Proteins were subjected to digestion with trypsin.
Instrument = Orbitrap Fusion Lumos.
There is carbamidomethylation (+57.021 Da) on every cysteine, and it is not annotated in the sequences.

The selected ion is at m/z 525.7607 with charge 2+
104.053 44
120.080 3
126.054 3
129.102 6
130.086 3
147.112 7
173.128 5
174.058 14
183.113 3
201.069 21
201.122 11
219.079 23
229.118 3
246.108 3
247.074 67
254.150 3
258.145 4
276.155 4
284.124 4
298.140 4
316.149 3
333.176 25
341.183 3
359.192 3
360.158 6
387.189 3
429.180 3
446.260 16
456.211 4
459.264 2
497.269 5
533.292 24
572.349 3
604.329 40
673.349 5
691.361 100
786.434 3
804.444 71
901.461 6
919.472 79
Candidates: {"MDLSASLGEK": 0.99}
Theoretical neutral mass: 1049.5063 Da
Error: +0.5 ppm
Explained intensity: 89%
Backbone bonds with an ion: 9 of 9
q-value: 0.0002
Neutral mass: 1049.507 Da
Residues the ladder does not order: none
Annotation:
| m/z | ion |
|---|---|
| 147.112 | y1 |
| 276.155 | y2 |
| 333.176 | y3 |
| 446.260 | y4 |
| 533.292 | y5 |
| 604.329 | y6 |
| 691.361 | y7 |
| 804.444 | y8 |
| 919.472 | y9 |
| 247.074 | b2 |
| 360.158 | b3 |
| 129.102 | y1-H2O |
| 130.086 | y1-NH3 |
| 258.145 | y2-H2O |
| 316.149 | y3-NH3 |
| 673.349 | y7-H2O |
| 786.434 | y8-H2O |
| 901.461 | y9-H2O |
| 429.180 | b4-H2O |
| 219.079 | a2 |
| 173.128 | internal LS-CO |
| 183.113 | internal LS-H2O |
| 201.122 | internal LS |
| 229.118 | internal DL |
| 246.108 | internal SAS |
| 359.192 | internal LSAS |
| 387.189 | internal DLSA |
| 104.053 | imm. M |